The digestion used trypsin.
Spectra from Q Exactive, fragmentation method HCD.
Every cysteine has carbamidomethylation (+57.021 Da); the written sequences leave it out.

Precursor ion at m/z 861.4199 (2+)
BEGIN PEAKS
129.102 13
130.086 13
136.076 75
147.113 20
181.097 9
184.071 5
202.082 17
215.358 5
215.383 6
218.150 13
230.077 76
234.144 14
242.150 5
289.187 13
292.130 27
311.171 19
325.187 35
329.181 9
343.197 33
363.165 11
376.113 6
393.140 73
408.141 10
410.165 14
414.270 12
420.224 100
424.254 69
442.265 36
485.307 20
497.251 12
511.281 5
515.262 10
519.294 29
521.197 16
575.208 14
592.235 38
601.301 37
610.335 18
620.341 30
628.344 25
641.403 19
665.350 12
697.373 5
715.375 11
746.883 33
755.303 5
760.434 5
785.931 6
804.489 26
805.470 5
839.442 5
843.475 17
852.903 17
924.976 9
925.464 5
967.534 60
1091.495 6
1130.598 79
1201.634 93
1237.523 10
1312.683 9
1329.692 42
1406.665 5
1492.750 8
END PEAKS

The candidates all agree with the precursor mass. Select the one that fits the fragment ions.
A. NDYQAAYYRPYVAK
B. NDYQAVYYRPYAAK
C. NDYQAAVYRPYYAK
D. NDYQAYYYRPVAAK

D, sequence NDYQAYYYRPVAAK. Matched b and y ion counts: 12 for A, 13 for B, 12 for C and 18 for D.

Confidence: 99%
Labelled peaks:
y1-18	129.102
y1-17	130.086
imm Y	136.076
y1	147.113
a2	202.082
y2	218.150
b2	230.077
internal VAA	242.150
y3	289.187
internal YQ	292.130
internal YQA	363.165
b3-17	376.113
b3	393.140
y5	485.307
b4	521.197
b5-17	575.208
b5	592.235
y6	641.403
y11(2+)	665.350
y12(2+)	746.883
b6	755.303
prec-17(2+)	852.903
y8	967.534
y9	1130.598
y10	1201.634
b9	1237.523
y11	1329.692
y12	1492.750